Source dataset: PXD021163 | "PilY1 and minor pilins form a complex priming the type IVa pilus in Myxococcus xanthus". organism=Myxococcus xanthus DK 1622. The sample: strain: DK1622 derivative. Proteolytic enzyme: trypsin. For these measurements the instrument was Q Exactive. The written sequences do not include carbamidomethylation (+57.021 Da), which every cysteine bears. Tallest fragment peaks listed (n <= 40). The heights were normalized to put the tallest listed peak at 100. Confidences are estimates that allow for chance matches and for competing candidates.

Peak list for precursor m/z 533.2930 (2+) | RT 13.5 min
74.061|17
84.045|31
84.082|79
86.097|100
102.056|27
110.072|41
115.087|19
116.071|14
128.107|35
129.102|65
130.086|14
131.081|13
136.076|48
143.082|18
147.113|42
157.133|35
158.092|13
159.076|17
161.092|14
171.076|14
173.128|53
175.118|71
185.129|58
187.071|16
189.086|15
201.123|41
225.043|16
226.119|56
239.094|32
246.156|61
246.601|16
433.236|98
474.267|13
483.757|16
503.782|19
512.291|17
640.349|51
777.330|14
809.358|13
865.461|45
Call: VTPQQLSHR
P(correct): 99%
Modified residues: none | Chemical formula: C45H76N16O14 | Precursor mass error: -1.2 ppm | Intensity explained: 43% | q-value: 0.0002
Peak assignments: y1 +R 175.118 | y4 +LSH 512.291 | y5 +Q 640.349 | y7 +PQ 865.461 | y7++ 433.236 | y8++ +T 483.757 | b2 +VT 201.123 | y1-NH3 158.092 | a2 173.128 | Imm-T 74.061 | Imm-Q-NH3 84.045 | Imm-L/I 86.097 | Imm-H 110.072